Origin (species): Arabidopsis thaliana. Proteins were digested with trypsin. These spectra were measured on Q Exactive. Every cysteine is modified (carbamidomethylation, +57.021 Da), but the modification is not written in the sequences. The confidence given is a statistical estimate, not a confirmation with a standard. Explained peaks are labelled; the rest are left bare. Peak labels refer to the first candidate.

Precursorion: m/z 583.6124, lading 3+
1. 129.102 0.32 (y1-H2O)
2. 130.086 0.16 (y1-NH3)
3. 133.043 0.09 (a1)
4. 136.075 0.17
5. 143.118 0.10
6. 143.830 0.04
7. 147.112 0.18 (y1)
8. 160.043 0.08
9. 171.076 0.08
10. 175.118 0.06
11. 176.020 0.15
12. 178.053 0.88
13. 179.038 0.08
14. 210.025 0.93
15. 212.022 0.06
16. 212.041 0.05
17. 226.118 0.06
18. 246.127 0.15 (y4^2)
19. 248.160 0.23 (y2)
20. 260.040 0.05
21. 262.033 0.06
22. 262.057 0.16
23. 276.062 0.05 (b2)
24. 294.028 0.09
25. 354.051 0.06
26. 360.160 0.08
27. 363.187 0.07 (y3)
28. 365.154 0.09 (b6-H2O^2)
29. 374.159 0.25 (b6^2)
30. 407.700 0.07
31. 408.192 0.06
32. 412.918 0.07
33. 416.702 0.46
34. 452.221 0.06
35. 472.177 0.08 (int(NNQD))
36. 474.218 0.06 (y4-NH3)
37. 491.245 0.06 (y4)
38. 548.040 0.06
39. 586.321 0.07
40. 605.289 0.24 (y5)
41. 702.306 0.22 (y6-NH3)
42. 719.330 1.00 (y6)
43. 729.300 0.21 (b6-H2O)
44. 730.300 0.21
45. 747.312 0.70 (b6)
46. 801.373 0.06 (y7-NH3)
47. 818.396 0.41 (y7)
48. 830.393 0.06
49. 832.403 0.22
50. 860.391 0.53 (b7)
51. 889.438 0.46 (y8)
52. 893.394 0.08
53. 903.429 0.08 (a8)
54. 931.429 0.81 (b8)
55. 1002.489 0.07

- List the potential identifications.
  {"CDLRDSIAVNNQDTK": 0.99}